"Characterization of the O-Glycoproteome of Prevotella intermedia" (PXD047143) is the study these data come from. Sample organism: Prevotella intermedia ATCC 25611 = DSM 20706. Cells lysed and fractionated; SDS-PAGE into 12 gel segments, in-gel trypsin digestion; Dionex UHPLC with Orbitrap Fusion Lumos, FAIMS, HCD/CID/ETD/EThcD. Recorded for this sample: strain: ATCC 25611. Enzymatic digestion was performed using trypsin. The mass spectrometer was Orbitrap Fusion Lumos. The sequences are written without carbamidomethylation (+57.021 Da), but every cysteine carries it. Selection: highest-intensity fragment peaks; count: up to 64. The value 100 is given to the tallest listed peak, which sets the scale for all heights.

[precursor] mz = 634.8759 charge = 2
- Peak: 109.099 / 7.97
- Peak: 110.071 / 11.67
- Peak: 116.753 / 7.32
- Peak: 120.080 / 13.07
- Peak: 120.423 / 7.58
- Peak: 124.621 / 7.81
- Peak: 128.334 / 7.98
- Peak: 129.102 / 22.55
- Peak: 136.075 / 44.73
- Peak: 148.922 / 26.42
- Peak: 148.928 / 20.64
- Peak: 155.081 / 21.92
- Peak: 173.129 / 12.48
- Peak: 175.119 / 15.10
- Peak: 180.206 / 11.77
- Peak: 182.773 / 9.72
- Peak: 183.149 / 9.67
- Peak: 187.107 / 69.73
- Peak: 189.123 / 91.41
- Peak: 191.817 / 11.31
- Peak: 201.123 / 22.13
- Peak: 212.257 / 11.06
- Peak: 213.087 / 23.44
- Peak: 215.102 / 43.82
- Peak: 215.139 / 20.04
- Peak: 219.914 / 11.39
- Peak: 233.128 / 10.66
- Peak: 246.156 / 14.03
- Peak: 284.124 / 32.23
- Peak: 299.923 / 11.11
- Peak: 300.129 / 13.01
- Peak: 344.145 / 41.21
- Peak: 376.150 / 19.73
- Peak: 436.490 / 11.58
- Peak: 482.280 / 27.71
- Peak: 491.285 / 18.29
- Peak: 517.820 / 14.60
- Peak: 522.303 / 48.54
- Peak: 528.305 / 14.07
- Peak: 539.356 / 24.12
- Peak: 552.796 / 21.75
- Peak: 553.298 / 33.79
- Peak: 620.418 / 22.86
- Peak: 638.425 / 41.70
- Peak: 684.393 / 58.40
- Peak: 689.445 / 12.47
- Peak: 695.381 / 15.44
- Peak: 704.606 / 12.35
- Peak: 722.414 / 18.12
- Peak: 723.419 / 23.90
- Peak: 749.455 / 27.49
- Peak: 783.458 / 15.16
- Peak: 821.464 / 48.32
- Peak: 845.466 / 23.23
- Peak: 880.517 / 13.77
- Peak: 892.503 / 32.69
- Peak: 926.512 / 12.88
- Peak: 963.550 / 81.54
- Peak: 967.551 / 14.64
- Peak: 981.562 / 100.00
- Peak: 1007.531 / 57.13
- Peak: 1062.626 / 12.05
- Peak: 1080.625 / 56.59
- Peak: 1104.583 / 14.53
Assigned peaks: y2 +VA (189.123), b2 +DV (215.102), b3 +E (344.145), b6 +VKL (684.393), b8 +PV (880.517), b9 +T (981.562), b9²⁺ (491.285), b10 +V (1080.625), b5-H2O (553.298), b9-H2O (963.550), b9-H2O²⁺ (482.280), b10-H2O (1062.626), a2 (187.107)
Putative IDs: {"DVEVKLPVTVVA": 0.99}
Theoretical neutral mass: 1267.7388 Da; Error: -1.2 ppm; Matched intensity: 40%; Cleavages seen: 6 of 11; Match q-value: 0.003; Protein: Large ribosomal subunit protein bL9 (rplI, A0A2D3LKJ2); Location: 134-145; Protein's organism: Prevotella intermedia